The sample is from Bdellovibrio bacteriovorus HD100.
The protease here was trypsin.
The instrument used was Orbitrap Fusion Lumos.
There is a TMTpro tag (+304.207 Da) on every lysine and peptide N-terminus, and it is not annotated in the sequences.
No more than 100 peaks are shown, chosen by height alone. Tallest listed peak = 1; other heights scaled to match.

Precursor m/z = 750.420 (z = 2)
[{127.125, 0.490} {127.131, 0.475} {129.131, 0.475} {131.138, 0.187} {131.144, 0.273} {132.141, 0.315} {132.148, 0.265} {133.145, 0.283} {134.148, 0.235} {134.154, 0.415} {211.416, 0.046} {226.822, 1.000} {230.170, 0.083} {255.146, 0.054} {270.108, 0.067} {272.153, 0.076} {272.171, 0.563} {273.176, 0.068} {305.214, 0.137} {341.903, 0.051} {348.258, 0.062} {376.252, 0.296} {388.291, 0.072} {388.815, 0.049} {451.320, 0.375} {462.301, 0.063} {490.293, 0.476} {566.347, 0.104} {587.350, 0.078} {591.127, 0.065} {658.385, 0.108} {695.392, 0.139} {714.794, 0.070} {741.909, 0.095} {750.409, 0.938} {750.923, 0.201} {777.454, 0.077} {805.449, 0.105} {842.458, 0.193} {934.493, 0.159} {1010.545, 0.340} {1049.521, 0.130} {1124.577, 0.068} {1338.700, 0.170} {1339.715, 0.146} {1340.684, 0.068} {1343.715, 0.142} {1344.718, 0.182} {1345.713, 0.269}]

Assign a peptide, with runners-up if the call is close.
ANPAFEDK
Probability correct: 99%

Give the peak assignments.
- 451.320: y1 +K
- 566.347: y2 +D
- 695.392: y3 +E
- 842.458: y4 +F
- 1010.545: y6 +PA
- 376.252: b1 +A
- 490.293: b2 +N
- 587.350: b3 +P
- 658.385: b4 +A
- 805.449: b5 +F
- 934.493: b6 +E
- 1049.521: b7 +D
- 348.258: a1
- 462.301: a2
- 777.454: a5
- 741.909: prec-17^2
- 305.214: cleaved tag
- 127.125: reporter ion
- 127.131: reporter ion
- 129.131: reporter ion
- 131.138: reporter ion
- 131.144: reporter ion
- 132.141: reporter ion
- 132.148: reporter ion
- 133.145: reporter ion
- 134.148: reporter ion
- 134.154: reporter ion

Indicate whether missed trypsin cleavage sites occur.
No site was missed.

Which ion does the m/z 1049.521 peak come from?
The peak at m/z 1049.521 belongs to b7, i.e. the first 7 residues (ANPAFED), charge 1+.